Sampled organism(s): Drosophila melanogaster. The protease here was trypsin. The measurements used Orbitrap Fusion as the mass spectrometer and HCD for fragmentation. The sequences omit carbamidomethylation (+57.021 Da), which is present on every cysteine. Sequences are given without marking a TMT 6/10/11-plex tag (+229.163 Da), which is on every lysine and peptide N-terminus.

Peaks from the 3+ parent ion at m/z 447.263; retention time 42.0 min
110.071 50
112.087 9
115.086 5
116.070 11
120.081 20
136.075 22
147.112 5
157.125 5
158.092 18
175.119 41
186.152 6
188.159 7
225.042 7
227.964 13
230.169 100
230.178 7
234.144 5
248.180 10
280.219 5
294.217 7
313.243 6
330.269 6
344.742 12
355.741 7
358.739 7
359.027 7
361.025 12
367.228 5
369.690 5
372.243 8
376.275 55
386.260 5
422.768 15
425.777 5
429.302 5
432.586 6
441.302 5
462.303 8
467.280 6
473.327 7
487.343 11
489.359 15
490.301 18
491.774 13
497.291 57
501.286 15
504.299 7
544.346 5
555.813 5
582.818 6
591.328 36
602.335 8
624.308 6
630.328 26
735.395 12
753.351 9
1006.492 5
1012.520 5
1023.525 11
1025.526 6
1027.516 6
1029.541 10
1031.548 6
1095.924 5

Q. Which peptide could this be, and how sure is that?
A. {"KEQYTGR": "95%"}

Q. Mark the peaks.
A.
175.12 → y(1) +R
624.31 → y(5)
753.35 → y(6) +E
294.22 → b(1)²⁺ +K
358.74 → b(2)²⁺ +E
422.77 → b(3)²⁺ +Q
504.30 → b(4)²⁺ +Y
158.09 → y(1)-NH3
112.09 → immonium R-NH3
136.08 → immonium Y
230.17 → intact tag

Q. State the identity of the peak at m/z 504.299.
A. The peak at m/z 504.299 is assigned to b(4)²⁺, which represents the first 4 residues (KEQY), charge 2+.